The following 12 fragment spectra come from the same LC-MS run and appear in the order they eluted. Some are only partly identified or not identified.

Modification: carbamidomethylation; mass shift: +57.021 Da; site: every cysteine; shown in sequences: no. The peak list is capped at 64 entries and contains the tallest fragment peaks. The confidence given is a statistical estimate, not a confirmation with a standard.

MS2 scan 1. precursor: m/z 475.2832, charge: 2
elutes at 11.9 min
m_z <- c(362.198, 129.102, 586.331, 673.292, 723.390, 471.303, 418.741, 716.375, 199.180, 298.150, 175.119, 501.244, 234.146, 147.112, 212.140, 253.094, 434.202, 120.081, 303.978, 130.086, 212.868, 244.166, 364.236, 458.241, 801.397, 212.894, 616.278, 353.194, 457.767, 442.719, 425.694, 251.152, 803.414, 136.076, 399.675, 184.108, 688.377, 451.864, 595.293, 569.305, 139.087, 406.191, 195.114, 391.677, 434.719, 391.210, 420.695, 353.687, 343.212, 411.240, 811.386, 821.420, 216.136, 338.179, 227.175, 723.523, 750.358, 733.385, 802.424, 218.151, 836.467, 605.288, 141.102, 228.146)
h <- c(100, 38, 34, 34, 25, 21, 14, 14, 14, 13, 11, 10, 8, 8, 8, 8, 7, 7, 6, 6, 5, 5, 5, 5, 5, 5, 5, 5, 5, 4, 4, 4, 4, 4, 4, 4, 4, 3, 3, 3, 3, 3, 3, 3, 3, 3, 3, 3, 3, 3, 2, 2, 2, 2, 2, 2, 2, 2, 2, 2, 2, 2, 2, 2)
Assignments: y1 +K 147.11; y2 +P 244.17; y4 +AR 471.30; y5 +D 586.33; y6 +H 723.39; y6^2+ 362.20; y7 +L 836.47; y7^2+ 418.74; b2 +LL 227.18; b3 +H 364.24; y1-H2O 129.10; y1-NH3 130.09; y5-NH3 569.31; y6-H2O^2+ 353.19; y6-NH3^2+ 353.69; a2 199.18; int. AR 228.15; int. LH 251.15; int. HD 253.09
Suggested sequence: LLHDARPK
Match confidence: secure
Mass error: +1.4 ppm
Bond coverage: 6 of 7
Protein: DNA (cytosine-5)-methyltransferase 3A (DNMT3A, Q9Y6K1)
Organism: Homo sapiens
Order not shown by the fragments: A5-R6

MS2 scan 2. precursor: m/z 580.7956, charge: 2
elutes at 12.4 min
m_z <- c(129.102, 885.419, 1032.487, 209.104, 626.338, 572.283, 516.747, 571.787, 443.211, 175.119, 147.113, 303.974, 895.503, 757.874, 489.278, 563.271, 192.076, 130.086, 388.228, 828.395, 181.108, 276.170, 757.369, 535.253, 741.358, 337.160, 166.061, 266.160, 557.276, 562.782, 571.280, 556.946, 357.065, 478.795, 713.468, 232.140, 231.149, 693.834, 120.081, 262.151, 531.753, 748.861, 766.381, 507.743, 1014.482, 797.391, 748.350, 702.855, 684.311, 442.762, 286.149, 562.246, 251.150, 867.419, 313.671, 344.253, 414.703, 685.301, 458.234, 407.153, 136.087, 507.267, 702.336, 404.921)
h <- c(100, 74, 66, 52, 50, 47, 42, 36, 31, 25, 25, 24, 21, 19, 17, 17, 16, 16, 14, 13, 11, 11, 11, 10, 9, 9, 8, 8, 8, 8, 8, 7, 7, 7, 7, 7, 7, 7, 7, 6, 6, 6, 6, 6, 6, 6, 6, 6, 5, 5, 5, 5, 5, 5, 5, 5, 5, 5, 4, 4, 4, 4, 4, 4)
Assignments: y1 +R 175.12; y2 +G 232.14; y4 +GV 388.23; y5 +T 489.28; y6 +H 626.34; y6^2+ 313.67; y7 +D 741.36; y8 +S 828.40; y8^2+ 414.70; y9 +G 885.42; y9^2+ 443.21; y10 +F 1032.49; y10^2+ 516.75; b2 +KF 276.17; b5 +GSD 535.25; y10-H2O 1014.48; y10-H2O^2+ 507.74; precursor-H2O^2+ 571.79; precursor-NH3^2+ 572.28; int. FGSD 407.15; imm F 120.08
Suggested sequence: KFGSDHTGVGR
Match confidence: secure
Mass error: +2.8 ppm
Bond coverage: 9 of 10
Protein: Shiftless antiviral inhibitor of ribosomal frameshifting protein (SHFL, Q9NUL5)
Organism: Homo sapiens
Order not shown by the fragments: G8-V9

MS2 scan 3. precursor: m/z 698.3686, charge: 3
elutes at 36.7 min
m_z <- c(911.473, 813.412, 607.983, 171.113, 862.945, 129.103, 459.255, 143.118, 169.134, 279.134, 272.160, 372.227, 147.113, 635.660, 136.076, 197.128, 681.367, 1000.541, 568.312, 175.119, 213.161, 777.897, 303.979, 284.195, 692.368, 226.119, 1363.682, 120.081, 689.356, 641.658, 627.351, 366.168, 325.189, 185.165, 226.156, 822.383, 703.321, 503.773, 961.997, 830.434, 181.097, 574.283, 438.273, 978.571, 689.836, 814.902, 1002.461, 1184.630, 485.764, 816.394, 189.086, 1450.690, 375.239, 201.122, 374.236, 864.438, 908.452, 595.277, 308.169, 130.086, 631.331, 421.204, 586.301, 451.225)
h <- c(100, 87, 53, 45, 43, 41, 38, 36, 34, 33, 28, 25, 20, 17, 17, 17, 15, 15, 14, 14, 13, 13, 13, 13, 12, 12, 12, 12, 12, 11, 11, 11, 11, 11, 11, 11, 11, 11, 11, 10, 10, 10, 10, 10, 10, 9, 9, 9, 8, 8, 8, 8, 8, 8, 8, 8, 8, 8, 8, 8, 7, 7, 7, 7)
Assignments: y1 +K 147.11; y3 +PQ 372.23; y4 +S 459.26; y5 +D 574.28; y6 +E 703.32; y9 +GEL 1002.46; y14^2+ 777.90; y15^2+ +A 813.41; y16^2+ +V 862.95; y17^2+ +P 911.47; y17^3+ 607.98; y18^2+ +T 962.00; b2 +GL 171.11; b3 +T 272.16; y1-H2O 129.10; y1-NH3 130.09; y5-NH3^2+ 279.13; a2 143.12; precursor-H2O^3+ 692.37; int. PV-CO 169.13; int. PV 197.13; int. PQ 226.12; int. PAVG 325.19
Suggested sequence: GLTPVAERPAVGELEDSPQK
Match confidence: secure
Mass error: +1.9 ppm
Bond coverage: 11 of 19
Protein: Uncharacterized protein CXorf49 (CXorf49, A8MYA2)
Organism: Homo sapiens
Order not shown by the fragments: G1-L2, E7-V11, G12-L14, P18-Q19

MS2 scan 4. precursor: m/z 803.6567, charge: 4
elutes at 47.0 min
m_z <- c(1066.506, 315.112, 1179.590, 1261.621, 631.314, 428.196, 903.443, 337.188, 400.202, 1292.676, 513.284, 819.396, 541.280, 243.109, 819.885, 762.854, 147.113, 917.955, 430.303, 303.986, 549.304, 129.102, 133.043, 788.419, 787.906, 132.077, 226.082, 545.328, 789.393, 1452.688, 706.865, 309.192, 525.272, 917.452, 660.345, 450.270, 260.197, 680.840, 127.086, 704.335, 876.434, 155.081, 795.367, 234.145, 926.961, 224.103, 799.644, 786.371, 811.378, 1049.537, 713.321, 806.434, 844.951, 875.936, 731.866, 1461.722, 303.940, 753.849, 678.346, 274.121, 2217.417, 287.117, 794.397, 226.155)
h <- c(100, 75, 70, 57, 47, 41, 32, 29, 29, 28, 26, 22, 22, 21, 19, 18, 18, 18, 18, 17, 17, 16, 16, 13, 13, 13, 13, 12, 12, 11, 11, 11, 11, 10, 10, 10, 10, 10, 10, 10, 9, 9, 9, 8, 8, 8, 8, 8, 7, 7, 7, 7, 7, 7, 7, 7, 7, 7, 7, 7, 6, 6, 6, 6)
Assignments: y1 +K 147.11; y2 +S 234.15; y5 +PAF 549.30; y6 +E 678.35; y7 +K 806.43; y9 +GW 1049.54; y9^2+ 525.27; y11 +PD 1261.62; y11^2+ 631.31; y12^2+ +V 680.84; y13 +T 1461.72; y14^2+ +L 787.91; b2 +NQ 243.11; b10 1179.59; b13^2+ +ESE 762.85; b14^2+ +L 819.40; b15^2+ +L 875.94; y1-H2O 129.10; y6-H2O 660.35; y7-H2O 788.42; b2-NH3 226.08; b13-H2O^2+ 753.85; b16-H2O^2+ 917.45; b16-NH3^2+ 917.96; int. WKEP 541.28; int. PDGWKE 713.32; b15^2+ iso1 876.43
Suggested sequence: NQKPKPENQDESELLTVPDGWKEPAFSK
Match confidence: probable
Mass error: +4.5 ppm
Bond coverage: 13 of 27
Protein: KRR1 small subunit processome component homolog (KRR1, Q13601)
Organism: Homo sapiens
Order not shown by the fragments: N1-Q2, K3-D10, E11-E13, P18-D19, G20-W21, P24-F26

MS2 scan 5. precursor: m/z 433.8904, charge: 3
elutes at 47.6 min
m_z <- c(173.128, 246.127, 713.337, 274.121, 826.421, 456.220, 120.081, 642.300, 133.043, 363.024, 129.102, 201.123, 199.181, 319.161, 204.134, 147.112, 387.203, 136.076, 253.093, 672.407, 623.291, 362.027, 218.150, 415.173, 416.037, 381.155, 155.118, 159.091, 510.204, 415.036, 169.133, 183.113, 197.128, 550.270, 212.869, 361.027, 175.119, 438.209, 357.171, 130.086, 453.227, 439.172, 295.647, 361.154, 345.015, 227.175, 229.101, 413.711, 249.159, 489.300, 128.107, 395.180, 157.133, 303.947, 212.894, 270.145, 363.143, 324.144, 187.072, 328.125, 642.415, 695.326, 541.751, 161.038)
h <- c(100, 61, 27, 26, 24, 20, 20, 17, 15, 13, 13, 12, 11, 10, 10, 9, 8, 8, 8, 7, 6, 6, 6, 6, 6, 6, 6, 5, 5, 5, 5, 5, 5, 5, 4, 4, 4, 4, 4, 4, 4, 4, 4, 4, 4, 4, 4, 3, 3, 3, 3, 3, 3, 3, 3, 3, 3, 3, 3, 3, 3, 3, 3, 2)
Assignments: y1 +K 147.11; y6 826.42; y6^2+ 413.71; y8^2+ +CI 550.27; b2 +IS 201.12; b3 +C 361.15; y1-H2O 129.10; y1-NH3 130.09; y3-NH3 453.23; b2-H2O 183.11; a2 173.13; imm C(cam) 133.04; imm W 159.09
Suggested sequence: ISCIDQIWHK
Match confidence: probable
Mass error: +4.0 ppm
Bond coverage: 4 of 9
Protein: Nebulin-related-anchoring protein (NRAP, Q86VF7)
Organism: Homo sapiens
Order not shown by the fragments: I1-S2, D5-H9

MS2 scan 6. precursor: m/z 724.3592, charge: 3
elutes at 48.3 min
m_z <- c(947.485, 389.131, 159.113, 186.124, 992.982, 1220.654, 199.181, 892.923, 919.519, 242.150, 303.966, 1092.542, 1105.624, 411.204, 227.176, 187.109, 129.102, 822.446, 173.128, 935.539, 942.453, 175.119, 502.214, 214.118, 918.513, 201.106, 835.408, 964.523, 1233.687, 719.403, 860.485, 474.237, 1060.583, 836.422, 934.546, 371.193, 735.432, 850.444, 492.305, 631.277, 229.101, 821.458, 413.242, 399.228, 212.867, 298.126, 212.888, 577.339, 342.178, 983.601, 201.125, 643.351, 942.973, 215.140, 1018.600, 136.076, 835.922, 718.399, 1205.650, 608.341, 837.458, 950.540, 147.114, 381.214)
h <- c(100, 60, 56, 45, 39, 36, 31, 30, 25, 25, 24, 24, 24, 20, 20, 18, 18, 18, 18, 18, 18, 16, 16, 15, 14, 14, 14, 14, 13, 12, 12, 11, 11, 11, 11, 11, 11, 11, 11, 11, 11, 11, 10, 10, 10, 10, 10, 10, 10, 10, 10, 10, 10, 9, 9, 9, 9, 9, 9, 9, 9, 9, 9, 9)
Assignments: y1 +R 175.12; y6 837.46; y7 +I 950.54; y13^2+ 835.41; y14^2+ +D 892.92; y15^2+ +V 942.45; y16^2+ +T 992.98; b2 +SV 187.11; a2 159.11; imm Y 136.08
Suggested sequence: SVTVDSMDEEKIEEYLKR
Match confidence: probable
Mass error: +4.3 ppm
Bond coverage: 7 of 17
Protein: Transcription initiation factor IIE subunit beta (GTF2E2, P29084)
Organism: Homo sapiens
Order not shown by the fragments: S1-V2, S6-K11, E13-K17

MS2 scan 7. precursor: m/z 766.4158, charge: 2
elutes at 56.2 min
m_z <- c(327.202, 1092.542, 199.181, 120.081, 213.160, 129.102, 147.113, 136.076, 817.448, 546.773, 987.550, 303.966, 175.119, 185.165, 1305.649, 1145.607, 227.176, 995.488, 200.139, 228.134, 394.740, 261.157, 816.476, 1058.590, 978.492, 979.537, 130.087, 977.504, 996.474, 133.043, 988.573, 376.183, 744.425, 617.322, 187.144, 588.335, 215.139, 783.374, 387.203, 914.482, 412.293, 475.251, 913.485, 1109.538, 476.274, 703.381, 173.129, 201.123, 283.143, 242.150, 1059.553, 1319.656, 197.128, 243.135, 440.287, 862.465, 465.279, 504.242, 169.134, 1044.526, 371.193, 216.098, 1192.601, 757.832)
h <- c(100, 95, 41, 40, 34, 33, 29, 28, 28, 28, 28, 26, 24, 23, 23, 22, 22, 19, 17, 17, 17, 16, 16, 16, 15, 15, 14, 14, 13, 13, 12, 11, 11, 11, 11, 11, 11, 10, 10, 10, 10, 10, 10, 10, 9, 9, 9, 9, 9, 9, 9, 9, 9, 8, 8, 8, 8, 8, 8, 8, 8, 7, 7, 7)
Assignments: y1 +R 175.12; y4 +AEE 504.24; y5 +L 617.32; y7 +SL 817.45; y9 +GL 987.55; y10 +A 1058.59; y11 +S 1145.61; y12 +C 1305.65; b2 +II 227.18; b3 +C 387.20; y8-NH3 913.49; a2 199.18; int. SAG 216.10; int. AGL 242.15; imm C(cam) 133.04; y8-NH3 iso1 914.48
Suggested sequence: IICSAGLSLLAEER
Match confidence: secure
Mass error: +6.2 ppm
Bond coverage: 8 of 13
Protein: N-terminal Xaa-Pro-Lys N-methyltransferase 1 (NTMT1, Q9BV86)
Organism: Homo sapiens
Order not shown by the fragments: G6-L7, S8-L9, A11-E13
Looks chimeric with: VLNLPPNTIMEYK/2 at m/z 766.42, with y1 147.11; b2 213.16; b3 327.20; b4 440.29; y8 995.49; y9 1092.54

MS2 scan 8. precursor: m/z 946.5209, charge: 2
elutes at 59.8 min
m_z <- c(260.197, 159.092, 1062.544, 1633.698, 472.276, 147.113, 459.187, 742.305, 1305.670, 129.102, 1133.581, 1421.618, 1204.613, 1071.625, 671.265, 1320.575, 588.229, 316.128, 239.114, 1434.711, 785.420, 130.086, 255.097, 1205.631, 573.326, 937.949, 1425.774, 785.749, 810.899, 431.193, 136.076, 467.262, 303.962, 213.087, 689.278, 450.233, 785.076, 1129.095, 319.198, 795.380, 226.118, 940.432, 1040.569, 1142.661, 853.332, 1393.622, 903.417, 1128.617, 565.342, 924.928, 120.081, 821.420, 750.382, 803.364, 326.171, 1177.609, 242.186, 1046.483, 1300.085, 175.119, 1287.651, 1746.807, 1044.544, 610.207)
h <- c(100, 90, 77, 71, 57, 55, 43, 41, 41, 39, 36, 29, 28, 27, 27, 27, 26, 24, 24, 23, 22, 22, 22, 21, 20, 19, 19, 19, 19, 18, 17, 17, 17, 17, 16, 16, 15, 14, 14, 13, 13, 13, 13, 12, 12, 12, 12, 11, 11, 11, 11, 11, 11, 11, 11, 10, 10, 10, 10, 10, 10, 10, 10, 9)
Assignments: y1 +K 147.11; y3 +AT 319.20; y5 +FV 565.34; y10 1071.63; y11 +A 1142.66; y14 +PAD 1425.77; b4 467.26; b7 +PAD 750.38; b8 +A 821.42; y1-H2O 129.10; y1-NH3 130.09; b4-NH3 450.23; imm F 120.08
Suggested sequence: (pyro)-QKLNPADAPNPVVFVATK
Match confidence: probable
Mass error: +3.6 ppm
Bond coverage: 6 of 17
Protein: Metastasis-associated protein MTA2 (MTA2, O94776)
Organism: Homo sapiens
Order not shown by the fragments: Q1-N4, P5-D7, P9-V13, F14-V15, A16-T17

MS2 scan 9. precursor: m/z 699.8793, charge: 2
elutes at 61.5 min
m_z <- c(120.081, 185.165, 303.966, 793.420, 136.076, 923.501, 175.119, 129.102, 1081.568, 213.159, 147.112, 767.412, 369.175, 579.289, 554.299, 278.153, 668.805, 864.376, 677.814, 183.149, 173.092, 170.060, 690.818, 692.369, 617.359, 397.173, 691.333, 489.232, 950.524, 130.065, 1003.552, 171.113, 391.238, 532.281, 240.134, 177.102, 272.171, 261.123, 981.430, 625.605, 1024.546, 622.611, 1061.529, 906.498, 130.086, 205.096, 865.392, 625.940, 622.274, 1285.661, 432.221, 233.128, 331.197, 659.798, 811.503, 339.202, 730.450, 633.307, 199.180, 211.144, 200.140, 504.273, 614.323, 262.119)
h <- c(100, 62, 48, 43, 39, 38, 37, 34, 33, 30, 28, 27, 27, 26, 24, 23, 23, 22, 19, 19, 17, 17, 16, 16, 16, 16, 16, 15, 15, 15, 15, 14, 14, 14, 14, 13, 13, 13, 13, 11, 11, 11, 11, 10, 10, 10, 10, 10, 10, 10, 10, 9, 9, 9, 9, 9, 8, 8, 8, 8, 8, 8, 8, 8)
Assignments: y1 +K 147.11; y2 +M 278.15; y3 +L 391.24; y4 +Y 554.30; y6 +NV 767.41; y8 +GV 923.50; y9 +T 1024.55; y10 +G 1081.57; y12 +GF 1285.66; b2 +LG 171.11; y1-H2O 129.10; y1-NH3 130.09; y2-NH3 261.12; y10-H2O^2+ 532.28; b7-H2O 614.32; int. GFG 262.12; imm F 120.08; imm Y 136.08
Suggested sequence: LGFGTGVNVYLMK
Match confidence: secure
Mass error: +4.5 ppm
Bond coverage: 10 of 12
Protein: Lymphokine-activated killer T-cell-originated protein kinase (PBK, Q96KB5)
Organism: Homo sapiens
Order not shown by the fragments: G6-V7, N8-V9

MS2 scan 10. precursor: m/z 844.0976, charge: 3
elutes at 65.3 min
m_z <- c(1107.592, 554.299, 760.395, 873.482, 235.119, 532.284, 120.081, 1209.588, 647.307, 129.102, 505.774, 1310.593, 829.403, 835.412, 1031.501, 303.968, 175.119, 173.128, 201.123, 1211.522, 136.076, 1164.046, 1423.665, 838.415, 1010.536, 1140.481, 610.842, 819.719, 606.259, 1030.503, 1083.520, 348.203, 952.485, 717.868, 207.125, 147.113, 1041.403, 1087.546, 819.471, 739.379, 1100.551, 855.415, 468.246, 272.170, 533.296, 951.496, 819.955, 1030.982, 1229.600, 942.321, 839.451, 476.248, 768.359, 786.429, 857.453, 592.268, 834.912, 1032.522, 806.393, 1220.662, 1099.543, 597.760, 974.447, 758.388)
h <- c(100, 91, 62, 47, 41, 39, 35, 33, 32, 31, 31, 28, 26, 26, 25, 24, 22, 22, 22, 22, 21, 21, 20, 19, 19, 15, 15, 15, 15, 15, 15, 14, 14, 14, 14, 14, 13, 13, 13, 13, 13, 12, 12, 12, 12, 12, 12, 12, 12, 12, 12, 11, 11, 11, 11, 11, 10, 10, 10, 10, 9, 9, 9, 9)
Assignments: y1 +R 175.12; y3^2+ +MY 235.12; y9 1310.59; y10 +I 1423.67; y18^3+ 806.39; b9 1107.59; b9^2+ 554.30; b10 +I 1220.66; b10^2+ 610.84; precursor-NH3^3+ 838.42; imm F 120.08; imm Y 136.08
Suggested sequence: IHNKLEFPQIIYMDRYMYR
Match confidence: uncertain

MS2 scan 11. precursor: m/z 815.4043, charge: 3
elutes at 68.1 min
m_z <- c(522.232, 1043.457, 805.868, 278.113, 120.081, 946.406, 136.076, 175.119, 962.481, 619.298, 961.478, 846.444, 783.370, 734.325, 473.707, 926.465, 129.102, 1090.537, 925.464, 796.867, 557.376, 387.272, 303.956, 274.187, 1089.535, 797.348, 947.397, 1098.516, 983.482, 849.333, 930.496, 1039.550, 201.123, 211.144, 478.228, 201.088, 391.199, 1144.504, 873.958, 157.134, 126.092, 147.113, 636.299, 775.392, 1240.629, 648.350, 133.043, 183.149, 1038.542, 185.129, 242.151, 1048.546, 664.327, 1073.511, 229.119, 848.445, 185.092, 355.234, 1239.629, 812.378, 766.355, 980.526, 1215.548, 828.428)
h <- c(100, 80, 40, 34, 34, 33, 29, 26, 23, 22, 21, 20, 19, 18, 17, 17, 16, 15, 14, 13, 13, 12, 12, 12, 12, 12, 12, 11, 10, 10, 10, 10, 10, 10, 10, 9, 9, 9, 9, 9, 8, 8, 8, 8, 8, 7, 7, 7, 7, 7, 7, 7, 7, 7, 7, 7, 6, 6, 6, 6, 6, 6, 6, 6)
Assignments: y1 +K 147.11; y4 +EMA 478.23; y7 +GTF 783.37; y9 +TV 983.48; y10 +D 1098.52; b6 636.30; b8 +PI 846.44; y1-H2O 129.10; y2-NH3 201.12; y7-NH3 766.36; y14-H2O^2+ 734.33; b8-H2O 828.43; imm F 120.08; imm Y 136.08
Suggested sequence: QTYSGVPIIAANMDTVGTFEMAK
Match confidence: probable
Mass error: +6.0 ppm
Bond coverage: 7 of 22
Protein: GMP reductase 2 (GMPR2, Q9P2T1)
Organism: Homo sapiens
Order not shown by the fragments: Q1-V6, P7-I8, I9-M13, T15-V16, G17-F19, E20-A22

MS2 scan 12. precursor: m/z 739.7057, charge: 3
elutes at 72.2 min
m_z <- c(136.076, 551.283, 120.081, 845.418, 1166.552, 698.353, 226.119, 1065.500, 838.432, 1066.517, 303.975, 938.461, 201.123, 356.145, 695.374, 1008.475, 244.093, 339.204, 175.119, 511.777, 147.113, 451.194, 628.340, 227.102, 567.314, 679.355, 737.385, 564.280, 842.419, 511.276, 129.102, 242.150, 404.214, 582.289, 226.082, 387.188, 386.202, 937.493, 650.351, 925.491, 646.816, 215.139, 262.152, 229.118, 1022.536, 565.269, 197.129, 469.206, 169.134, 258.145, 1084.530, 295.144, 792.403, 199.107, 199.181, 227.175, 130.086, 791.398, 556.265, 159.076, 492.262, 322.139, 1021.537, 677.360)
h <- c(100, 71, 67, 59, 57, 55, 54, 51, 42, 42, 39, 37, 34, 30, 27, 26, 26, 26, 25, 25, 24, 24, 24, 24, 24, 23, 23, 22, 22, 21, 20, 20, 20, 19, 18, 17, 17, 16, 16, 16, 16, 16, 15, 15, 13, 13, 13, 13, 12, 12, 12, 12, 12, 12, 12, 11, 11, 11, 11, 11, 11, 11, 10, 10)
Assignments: y1 +K 147.11; y3 +QE 404.21; y4 +F 551.28; y5 +F 698.35; y6 +F 845.42; y7 +Y 1008.48; y8 +G 1065.50; y9 +T 1166.55; b2 +EN 244.09; b4 +PQ 469.21; b5 +L 582.29; b6 +L 695.37; b9 +DAG 938.46; y1-H2O 129.10; y1-NH3 130.09; y2-H2O 258.15; y3-H2O 386.20; y3-NH3 387.19; b2-H2O 226.08; b4-H2O 451.19; b5-H2O 564.28; b5-NH3 565.27; b6-H2O 677.36; int. TG 159.08; int. IT-H2O 197.13; int. LL-CO 199.18; int. LD-CO 201.12; int. IT 215.14; int. PQ 226.12; int. LL 227.18; int. LD 229.12; int. QL 242.15; int. FF 295.14; int. TGY 322.14; int. PQL 339.20; int. PQLLD 567.31; imm F 120.08; imm Y 136.08
Suggested sequence: ENPQLLDAGITGYFFFQEK
Match confidence: secure
Mass error: +7.3 ppm
Bond coverage: 13 of 18
Protein: Protein O-glucosyltransferase 3 (POGLUT3, Q7Z4H8)
Organism: Homo sapiens
Order not shown by the fragments: E1-N2, P3-Q4, D7-G9, Q17-E18

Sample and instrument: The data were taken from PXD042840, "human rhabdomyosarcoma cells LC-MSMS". Sample organism: Homo sapiens. Cells lysed in 8 M urea, reduced, alkylated with iodoacetamide, trypsin digested, C18 desalted; nanoLC on C18 column, Q Exactive HF-X, positive DDA top 40 HCD, m/z 350-1500, label-free. The sample was digested using trypsin. Fragmentation technique: HCD.